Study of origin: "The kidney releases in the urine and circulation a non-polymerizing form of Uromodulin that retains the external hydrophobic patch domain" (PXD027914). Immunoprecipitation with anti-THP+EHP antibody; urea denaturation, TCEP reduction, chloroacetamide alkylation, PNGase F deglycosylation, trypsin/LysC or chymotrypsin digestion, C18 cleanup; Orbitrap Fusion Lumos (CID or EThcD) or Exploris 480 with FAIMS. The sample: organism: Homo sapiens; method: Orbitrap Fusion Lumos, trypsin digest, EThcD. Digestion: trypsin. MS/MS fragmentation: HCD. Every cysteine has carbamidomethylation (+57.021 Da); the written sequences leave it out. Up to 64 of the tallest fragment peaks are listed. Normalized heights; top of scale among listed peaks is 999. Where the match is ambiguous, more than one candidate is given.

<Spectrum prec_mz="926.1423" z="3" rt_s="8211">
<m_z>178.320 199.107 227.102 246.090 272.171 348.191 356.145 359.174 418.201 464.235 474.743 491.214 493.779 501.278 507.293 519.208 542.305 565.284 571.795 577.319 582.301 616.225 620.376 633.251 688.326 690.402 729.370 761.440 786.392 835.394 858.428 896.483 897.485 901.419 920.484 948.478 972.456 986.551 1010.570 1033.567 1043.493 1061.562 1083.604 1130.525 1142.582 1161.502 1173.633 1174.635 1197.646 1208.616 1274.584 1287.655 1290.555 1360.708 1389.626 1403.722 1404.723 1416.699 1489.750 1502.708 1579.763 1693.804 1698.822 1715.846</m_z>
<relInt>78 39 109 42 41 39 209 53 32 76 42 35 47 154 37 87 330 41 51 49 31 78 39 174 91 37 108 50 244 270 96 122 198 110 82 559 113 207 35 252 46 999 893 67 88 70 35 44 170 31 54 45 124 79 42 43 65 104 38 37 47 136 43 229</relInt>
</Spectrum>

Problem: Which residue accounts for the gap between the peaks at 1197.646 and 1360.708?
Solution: A gap of 163.062 fits tyrosine (Y), residue mass 163.063.

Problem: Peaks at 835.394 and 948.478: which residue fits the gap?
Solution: Delta = 113.084; match: leucine or isoleucine (L/I) (residue mass 113.084).

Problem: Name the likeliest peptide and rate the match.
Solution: SRDESLFLIPEEYNPPQALLSTEK 99%

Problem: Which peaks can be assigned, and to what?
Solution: [(1061.562, "b9"), (1083.604, "y10"), (948.478, "b8"), (542.305, "y10++"), (835.394, "b7"), (1033.567, "a9"), (1715.846, "y15"), (356.145, "PEE internal"), (986.551, "y9"), (633.251, "PEEYN internal"), (1197.646, "y11"), (1693.804, "b14"), (227.102, "PE internal"), (1416.699, "b12"), (858.428, "y15++"), (688.326, "b6"), (519.208, "PEEY internal"), (920.484, "a8"), (1360.708, "y12"), (464.235, "y4"), (761.440, "y7"), (577.319, "y5"), (1579.763, "b13"), (493.779, "y9++"), (1287.655, "b11"), (1698.822, "y15-NH3"), (474.743, "b8++"), (199.107, "PE-CO internal"), (348.191, "SLF internal"), (620.376, "PPQALL internal"), (1489.750, "y13"), (507.293, "PPQAL internal"), (690.402, "y6"), (418.201, "b7++")]
Apparently also in the isolation window: NMITGAAQMDGAILVCSAADGPMPQTR [z=3] - b2 246.090, b3 359.174, y4 501.278, y6 729.370, y7 786.392, y8 901.419, y9 972.456, y10 1043.493, y11 1130.525, b12 1161.502, b13 1274.584, y12 1290.555, y13 1389.626, y14 1502.708